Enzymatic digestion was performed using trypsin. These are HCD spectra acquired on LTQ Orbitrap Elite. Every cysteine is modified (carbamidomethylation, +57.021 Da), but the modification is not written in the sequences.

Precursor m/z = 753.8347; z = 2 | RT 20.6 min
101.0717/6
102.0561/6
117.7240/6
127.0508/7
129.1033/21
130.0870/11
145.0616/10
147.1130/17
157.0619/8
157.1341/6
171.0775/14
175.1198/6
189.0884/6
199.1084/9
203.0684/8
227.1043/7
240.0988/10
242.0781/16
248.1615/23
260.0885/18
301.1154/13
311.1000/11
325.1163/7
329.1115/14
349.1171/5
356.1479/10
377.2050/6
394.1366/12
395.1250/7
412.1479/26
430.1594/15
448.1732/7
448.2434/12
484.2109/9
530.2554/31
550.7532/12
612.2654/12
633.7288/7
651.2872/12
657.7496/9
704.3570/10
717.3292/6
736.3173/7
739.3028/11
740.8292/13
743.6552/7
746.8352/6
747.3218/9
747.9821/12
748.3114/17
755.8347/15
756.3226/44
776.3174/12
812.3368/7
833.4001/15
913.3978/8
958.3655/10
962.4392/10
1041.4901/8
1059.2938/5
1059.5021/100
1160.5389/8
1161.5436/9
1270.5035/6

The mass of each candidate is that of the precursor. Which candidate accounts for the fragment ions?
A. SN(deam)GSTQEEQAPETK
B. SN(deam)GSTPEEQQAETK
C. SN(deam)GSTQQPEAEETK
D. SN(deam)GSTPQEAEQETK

B, i.e. SN(deam)GSTPEEQQAETK. Matched b and y fragment ions: 9 for A, 13 for B, 9 for C and 10 for D.

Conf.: confident
Fragment assignments:
y9 1059.5021
y9^2 530.2554
y2 248.1615
y1-H2O 129.1033
b3 260.0885
y1 147.1130
b3-H2O 242.0781
y7 833.4001
b5-H2O 430.1594
internal ST-H2O 171.0775
b4-H2O 329.1115
internal PEEQQ 612.2654
y4 448.2434
y1-NH3 130.0870
y8 962.4392
internal GS 145.0616
y6 704.3570
internal PEE 356.1479
y10 isotope 1161.5436
internal TP 199.1084
y10 1160.5389
y9-H2O 1041.4901
b2 203.0684
b5 448.1732
internal GS-H2O 127.0508
internal PE 227.1043
imm. Q 101.0717
imm. E 102.0561
internal ST 189.0884
y3 377.2050